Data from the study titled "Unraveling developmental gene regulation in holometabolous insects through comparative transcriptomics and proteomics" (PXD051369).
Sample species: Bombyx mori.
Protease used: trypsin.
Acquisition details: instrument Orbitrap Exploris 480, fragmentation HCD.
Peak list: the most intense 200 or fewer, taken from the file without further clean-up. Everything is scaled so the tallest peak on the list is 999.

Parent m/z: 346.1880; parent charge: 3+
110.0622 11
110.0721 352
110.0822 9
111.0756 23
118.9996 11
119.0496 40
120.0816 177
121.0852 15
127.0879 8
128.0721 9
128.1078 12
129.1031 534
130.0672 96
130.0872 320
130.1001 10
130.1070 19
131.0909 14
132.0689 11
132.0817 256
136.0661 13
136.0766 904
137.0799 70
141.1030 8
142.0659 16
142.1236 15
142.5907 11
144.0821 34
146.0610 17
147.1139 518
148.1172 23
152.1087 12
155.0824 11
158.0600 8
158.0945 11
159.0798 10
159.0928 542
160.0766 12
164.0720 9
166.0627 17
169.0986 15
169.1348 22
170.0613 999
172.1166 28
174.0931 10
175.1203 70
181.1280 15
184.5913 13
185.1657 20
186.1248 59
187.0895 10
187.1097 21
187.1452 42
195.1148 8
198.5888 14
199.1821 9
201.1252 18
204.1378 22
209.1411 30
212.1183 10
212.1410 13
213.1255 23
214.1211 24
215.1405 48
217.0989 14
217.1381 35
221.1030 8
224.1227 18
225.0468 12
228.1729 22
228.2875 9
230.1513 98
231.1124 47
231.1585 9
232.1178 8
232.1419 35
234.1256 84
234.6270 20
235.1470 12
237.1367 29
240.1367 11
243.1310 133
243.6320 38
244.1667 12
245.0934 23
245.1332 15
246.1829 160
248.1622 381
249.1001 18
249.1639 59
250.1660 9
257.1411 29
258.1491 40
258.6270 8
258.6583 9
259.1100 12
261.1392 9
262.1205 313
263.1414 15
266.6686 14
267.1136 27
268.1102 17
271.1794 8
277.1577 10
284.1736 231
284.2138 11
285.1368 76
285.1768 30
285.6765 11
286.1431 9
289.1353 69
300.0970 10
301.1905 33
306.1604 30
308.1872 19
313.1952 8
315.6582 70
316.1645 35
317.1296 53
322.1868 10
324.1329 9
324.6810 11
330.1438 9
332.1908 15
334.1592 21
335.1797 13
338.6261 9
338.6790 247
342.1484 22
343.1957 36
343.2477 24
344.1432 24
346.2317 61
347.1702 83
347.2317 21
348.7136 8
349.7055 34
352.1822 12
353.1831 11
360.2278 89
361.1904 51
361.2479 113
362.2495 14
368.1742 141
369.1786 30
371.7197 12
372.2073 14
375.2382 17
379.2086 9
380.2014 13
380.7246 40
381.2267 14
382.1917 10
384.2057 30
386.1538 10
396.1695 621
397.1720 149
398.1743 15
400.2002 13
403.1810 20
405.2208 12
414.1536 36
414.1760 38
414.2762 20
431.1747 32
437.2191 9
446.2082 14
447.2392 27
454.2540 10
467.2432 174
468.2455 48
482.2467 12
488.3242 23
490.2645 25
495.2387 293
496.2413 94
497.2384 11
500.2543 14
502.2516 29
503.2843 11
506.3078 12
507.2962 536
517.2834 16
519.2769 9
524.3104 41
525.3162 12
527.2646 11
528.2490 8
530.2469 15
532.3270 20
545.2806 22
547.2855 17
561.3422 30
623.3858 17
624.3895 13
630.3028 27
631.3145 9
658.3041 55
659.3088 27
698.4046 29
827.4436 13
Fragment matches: 147.1139 [y1], 248.1622 [y2], 361.2479 [y3], 181.1280 [y3++], 524.3104 [y4], 623.3858 [y5], 380.7246 [y6++], 454.2540 [y7++], 414.1760 [b3], 129.1031 [y1-H2O], 130.0872 [y1-NH3], 230.1513 [y2-H2O], 506.3078 [y4-H2O], 371.7197 [y6-H2O++], 372.2073 [y6-NH3++], 259.1100 [b2-H2O], 396.1695 [b3-H2O], 198.5888 [b3-H2O++], 495.2387 [b4-H2O], 658.3041 [b5-H2O], 384.2057 [FHV internal], 400.2002 [HVY internal], 110.0721 [imm H], 120.0816 [imm F], 136.0766 [imm Y], 111.0756 [imm H isotope], 121.0852 [imm F isotope], 131.0909 [y1-NH3 isotope], 137.0799 [imm Y isotope], 148.1172 [y1 isotope], 249.1639 [y2 isotope], 250.1660 [y2 2nd isotope], 362.2495 [y3 isotope], 381.2267 [y6++ isotope], 397.1720 [b3-H2O isotope], 398.1743 [b3-H2O 2nd isotope], 496.2413 [b4-H2O isotope], 525.3162 [y4 isotope], 624.3895 [y5 isotope], 659.3088 [b5-H2O isotope]
Ranking:
1. EFHVYLTK (0.99)
PTMs: none
Elemental formula: C50H73N11O13
Calculated monoisotopic mass: 1035.5389 Da
Error: +3.1 ppm
Taxon: Bombyx mori
Observed mass: 1035.542 Da
Residues the ladder does not order: none